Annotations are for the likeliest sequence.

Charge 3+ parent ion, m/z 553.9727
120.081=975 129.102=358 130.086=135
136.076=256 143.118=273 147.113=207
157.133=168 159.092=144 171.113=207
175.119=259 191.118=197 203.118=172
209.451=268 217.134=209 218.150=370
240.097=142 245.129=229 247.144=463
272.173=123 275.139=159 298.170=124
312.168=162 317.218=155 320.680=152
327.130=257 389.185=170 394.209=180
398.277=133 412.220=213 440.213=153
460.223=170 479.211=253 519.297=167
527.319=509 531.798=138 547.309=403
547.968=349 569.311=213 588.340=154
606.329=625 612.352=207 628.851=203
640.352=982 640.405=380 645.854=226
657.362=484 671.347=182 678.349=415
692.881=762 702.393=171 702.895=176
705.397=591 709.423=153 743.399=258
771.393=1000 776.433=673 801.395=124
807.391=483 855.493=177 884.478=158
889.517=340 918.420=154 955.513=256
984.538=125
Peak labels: 129.10: y1-H2O; 130.09: y1-NH3; 147.11: y1; 218.15: y2; 312.17: b7-NH3++; 317.22: y3; 320.68: b7++; 389.19: int. AVSM; 519.30: y5; 547.97: p-H2O+++; 569.31: b6; 606.33: y6; 640.35: b7; 705.40: y7; 743.40: a8; 771.39: b8; 776.43: y8; 884.48: b9; 889.52: y9; 955.51: b10
Match: GRLGANAMLAVSMAVAK
Assignment confidence: near certain
Other candidates: n/a
PTMs: none
Molecular formula: C70H126N22O20S2
Calculated mass: 1658.8960 Da
Error: +0.2 ppm
Bonds covered: 10 of 16
Neutral mass: 1658.896 Da
Residues whose order the peaks leave open: G1-N6, M13-A14

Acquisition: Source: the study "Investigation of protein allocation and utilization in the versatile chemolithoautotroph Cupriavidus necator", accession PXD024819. Taxonomy: Cupriavidus necator H16. Conditions of this sample: strain: H16 (DSM 428); genome: GCA_000009285.2; material: whole cells; setting: chemostat steady state; medium: minimal medium, ammonium limitation (fructose carbon source); dilution rate: 0.20 per hour. Protein digestion was performed with trypsin. Note that the data were acquired on Q Exactive HF with HCD fragmentation.